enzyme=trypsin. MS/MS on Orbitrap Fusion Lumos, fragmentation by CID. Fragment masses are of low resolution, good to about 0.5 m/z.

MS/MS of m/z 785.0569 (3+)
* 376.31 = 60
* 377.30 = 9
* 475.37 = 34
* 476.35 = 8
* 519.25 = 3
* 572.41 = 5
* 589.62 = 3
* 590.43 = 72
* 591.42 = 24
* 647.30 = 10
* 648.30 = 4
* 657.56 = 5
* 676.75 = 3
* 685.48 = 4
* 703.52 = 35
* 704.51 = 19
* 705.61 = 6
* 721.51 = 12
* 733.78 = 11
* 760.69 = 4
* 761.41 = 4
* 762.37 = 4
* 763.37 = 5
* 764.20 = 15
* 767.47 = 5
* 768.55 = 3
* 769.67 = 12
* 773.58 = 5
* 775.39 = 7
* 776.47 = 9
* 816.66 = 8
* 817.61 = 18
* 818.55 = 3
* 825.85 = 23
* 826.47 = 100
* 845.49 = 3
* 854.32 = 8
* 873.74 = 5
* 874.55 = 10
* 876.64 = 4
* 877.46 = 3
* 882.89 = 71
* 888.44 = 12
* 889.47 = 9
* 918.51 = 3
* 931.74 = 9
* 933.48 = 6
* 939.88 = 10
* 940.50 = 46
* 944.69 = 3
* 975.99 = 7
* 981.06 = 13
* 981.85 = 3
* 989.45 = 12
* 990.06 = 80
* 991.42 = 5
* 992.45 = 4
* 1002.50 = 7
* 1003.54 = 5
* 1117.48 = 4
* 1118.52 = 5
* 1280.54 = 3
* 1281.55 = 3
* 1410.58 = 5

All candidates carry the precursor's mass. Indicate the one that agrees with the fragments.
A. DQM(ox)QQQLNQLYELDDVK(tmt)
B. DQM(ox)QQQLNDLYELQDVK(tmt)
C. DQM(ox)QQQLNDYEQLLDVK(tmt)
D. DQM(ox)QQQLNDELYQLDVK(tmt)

Result: C, DQM(ox)QQQLNDYEQLLDVK(tmt). Matched b and y ions stand at 14 for A, 13 for B, 17 for C and 14 for D.

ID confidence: almost certain
Peak annotations: 376.31 -> y1, 377.30 -> y1 M+1, 475.37 -> y2, 476.35 -> y2 M+1, 519.25 -> b4, 572.41 -> y3-18, 590.43 -> y3, 591.42 -> y3 M+1, 647.30 -> b5, 648.30 -> b5 M+1, 685.48 -> y4-18, 703.52 -> y4, 704.51 -> y4 M+1, 733.78 -> y10^2, 769.67 -> b12^2, 775.39 -> b6, 816.66 -> y5, 825.85 -> b13^2, 882.89 -> b14^2, 888.44 -> b7, 939.88 -> b15^2, 944.69 -> y6, 989.45 -> b16^2, 1002.50 -> b8, 1003.54 -> b8 M+1, 1117.48 -> b9, 1280.54 -> b10, 1281.55 -> b10 M+1